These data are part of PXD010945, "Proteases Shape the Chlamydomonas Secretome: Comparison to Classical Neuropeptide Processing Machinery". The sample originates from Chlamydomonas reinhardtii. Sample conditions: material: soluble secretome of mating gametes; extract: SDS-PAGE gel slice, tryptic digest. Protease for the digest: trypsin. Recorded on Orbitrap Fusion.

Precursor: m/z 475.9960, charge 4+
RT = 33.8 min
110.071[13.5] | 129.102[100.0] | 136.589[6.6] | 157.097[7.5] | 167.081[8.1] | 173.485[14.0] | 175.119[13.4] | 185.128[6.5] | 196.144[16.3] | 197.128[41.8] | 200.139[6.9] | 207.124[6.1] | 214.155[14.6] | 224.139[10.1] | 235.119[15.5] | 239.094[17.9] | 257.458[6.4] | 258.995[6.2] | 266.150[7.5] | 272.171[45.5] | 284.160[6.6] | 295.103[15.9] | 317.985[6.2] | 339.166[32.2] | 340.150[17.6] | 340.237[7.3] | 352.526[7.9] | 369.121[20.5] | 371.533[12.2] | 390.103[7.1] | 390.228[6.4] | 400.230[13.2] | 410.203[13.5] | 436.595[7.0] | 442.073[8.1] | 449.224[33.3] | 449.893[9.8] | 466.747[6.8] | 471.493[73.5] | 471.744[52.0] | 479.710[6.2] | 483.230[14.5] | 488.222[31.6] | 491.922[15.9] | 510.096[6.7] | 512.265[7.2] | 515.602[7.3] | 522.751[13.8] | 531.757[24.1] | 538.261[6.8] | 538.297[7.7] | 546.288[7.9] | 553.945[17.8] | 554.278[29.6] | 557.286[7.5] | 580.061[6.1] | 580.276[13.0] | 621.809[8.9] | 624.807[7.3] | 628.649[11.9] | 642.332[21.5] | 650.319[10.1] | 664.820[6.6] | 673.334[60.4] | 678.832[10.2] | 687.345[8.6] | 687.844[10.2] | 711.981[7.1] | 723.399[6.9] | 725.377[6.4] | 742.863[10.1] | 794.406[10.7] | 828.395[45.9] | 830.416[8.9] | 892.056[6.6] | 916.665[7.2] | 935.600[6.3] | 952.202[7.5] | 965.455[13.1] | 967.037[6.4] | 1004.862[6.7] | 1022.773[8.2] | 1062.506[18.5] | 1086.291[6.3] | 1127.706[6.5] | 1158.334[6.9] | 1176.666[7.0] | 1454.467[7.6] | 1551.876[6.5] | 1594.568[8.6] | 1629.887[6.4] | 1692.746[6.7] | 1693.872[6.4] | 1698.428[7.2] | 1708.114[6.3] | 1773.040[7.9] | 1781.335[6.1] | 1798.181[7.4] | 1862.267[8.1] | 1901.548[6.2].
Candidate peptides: {"QIDAKPSVPHGEGGQQPR": "99%"}
Precursor error: -0.1 ppm
Explained intensity: 57%
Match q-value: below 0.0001
Protein: RRM domain-containing protein (CHLRE_12g560300v5, A0A2K3D5I3)
Residues: 83-100
Taxon: Chlamydomonas reinhardtii
Observed mass: 1899.955 Da
Order not shown by the fragments: Q1-I2, S7-V8, G11-E12
Marked peaks: 175.12 [y1] | 272.17 [y2] | 136.59 [y2++] | 400.23 [y3] | 642.33 [y6] | 828.40 [y8] | 965.46 [y9] | 483.23 [y9++] | 1062.51 [y10] | 531.76 [y10++] | 624.81 [y12++] | 673.33 [y13++] | 449.22 [y13+++] | 491.92 [y14+++] | 515.60 [y15+++] | 830.42 [y16++] | 553.95 [y16+++] | 687.35 [b14++] | 522.75 [y10-H2O++] | 664.82 [y13-NH3++] | 224.14 [b2-H2O] | 339.17 [b3-H2O] | 340.15 [b3-NH3] | 410.20 [b4-H2O] | 538.30 [b5-H2O] | 557.29 [b11-NH3++] | 621.81 [b12-NH3++] | 650.32 [b13-NH3++] | 678.83 [b14-NH3++] | 742.86 [b15-NH3++] | 214.16 [a2] | 471.49 [parent-H2O++++] | 471.74 [parent-NH3++++] | 197.13 [int VP] | 200.14 [int AK] | 207.12 [int PH-CO] | 235.12 [int PH] | 266.15 [int PSV-H2O] | 284.16 [int PSV] | 110.07 [H immonium] | 554.28 [y16+++ 13C] | 687.84 [b14++ 13C]